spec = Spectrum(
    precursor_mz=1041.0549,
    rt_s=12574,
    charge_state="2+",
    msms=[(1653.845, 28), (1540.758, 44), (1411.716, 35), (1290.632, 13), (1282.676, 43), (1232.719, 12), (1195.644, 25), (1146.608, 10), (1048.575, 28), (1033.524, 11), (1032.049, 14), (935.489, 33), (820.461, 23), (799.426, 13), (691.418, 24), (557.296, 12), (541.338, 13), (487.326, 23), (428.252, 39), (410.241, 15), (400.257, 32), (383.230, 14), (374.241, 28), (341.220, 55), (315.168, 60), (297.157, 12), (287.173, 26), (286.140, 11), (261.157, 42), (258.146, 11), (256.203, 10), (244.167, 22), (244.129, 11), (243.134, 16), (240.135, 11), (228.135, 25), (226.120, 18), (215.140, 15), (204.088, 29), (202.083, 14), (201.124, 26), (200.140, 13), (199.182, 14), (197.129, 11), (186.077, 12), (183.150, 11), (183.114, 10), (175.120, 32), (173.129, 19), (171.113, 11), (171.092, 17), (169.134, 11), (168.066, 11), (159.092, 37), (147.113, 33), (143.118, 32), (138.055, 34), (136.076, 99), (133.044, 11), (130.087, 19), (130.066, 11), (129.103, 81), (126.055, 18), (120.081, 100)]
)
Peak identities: F immonium = 120.081; y1-H2O = 129.103; y1-NH3 = 130.087; internal GL-CO = 143.118; y1 = 147.113; internal GL = 171.113; a2 = 173.129; b2-H2O = 183.114; internal LN-CO = 200.140; b2 = 201.124; internal SGG = 202.083; internal LE-CO = 215.140; internal LN = 228.135; b3-H2O = 240.135; internal LE = 243.134; y2-NH3 = 244.129; b3 = 258.146; y2 = 261.157; a4 = 287.173; b4-H2O = 297.157; b4 = 315.168; internal LLN = 341.220; y3 = 374.241; a5 = 400.257; b5-H2O = 410.241; b5 = 428.252; y4 = 487.326; b6 = 541.338; y6 = 691.418; b8 = 799.426; y7 = 820.461; y8 = 935.489; p-H2O(2+) = 1032.049; b10 = 1033.524; y9 = 1048.575; b11 = 1146.608; y10 = 1195.644; y11 = 1282.676; y12 = 1411.716; y13 = 1540.758; y14 = 1653.845
Peptide: ISGGLLEESFLDEGFLLNK
Estimated confidence: near certain
Mods: none
Theoretical neutral mass: 2080.0728 Da
Mass error: +10.8 ppm
Intensity explained: 71%
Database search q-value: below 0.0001
Source protein: T-complex protein 1 subunit beta (Q2F6C2)
Protein positions: 205-223
Neutral mass: 2080.095 Da
Residues the ladder does not order: I1-S2, G14-F15

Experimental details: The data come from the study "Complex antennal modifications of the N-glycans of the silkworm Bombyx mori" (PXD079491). The sample material stems from Bombyx mori. Protein digestion was performed with trypsin. Measured on Q Exactive HF (HCD).